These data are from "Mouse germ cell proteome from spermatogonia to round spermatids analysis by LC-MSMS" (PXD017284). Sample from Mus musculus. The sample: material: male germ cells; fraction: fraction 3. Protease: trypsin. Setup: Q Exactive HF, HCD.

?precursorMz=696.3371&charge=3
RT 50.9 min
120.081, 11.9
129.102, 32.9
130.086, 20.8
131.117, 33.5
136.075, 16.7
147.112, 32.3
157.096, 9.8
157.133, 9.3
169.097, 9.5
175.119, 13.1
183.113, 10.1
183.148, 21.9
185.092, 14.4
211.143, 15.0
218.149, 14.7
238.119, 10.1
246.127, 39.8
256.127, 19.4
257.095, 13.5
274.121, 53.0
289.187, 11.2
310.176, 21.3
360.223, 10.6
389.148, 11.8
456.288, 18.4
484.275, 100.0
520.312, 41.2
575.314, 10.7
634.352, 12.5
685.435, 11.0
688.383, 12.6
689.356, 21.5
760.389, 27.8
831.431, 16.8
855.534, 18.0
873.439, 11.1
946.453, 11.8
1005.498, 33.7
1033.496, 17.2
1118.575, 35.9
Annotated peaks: 484.275 [b5], 129.102 [y1-H2O], 147.112 [y1], 760.389 [y8], 689.356 [y7], 130.086 [y1-NH3], 256.127 [b3-H2O], 1033.496 [y11], 831.431 [y9], 218.149 [y2], 946.453 [y10], 289.187 [y3], 575.314 [y6], 360.223 [y4], 169.097 [b2-H2O]
Sequence: VSSPLPSPSAMSDAANSQAAAK (prob. 0.99)
Modified residues: none; Chemical formula: C86H143N25O33S; Calculated mass: 2086.0001 Da; Mass error: -5.1 ppm; Source protein: Transcriptional repressor p66-beta (Gatad2b, Q8VHR5); Protein's organism: Mus musculus; Order not fixed by the main ion series: V1-L5, P6-M11, S17-Q18